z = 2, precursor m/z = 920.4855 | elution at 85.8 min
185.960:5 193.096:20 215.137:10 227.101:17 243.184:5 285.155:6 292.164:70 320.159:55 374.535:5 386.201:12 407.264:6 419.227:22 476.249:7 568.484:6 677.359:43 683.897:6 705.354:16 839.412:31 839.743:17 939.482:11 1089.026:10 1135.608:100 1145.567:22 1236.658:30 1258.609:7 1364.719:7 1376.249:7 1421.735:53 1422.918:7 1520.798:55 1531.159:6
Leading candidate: (cam)-YVVGQTPVYVPYEIR
Confidence: moderate
Close rivals: none in contention
Observed mass: 1838.956 Da
Matched peaks:
* 677.359 = y5+
* 939.482 = y7+ +YV
* 1135.608 = y9+ +PV
* 1236.658 = y10+ +T
* 1364.719 = y11+ +Q
* 1421.735 = y12+ +G
* 1520.798 = y13+ +V
* 320.159 = b2+ +(cam)-YV
* 419.227 = b3+ +V
* 476.249 = b4+ +G
* 705.354 = b6+ +QT
* 193.096 = a1+
* 292.164 = a2+
* 285.155 = int VGQ
* 386.201 = int VGQT

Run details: The origin of the sample is Homo sapiens. The proteins were cleaved with trypsin. Instrument used: Orbitrap Fusion Lumos. Fragmentation used: HCD.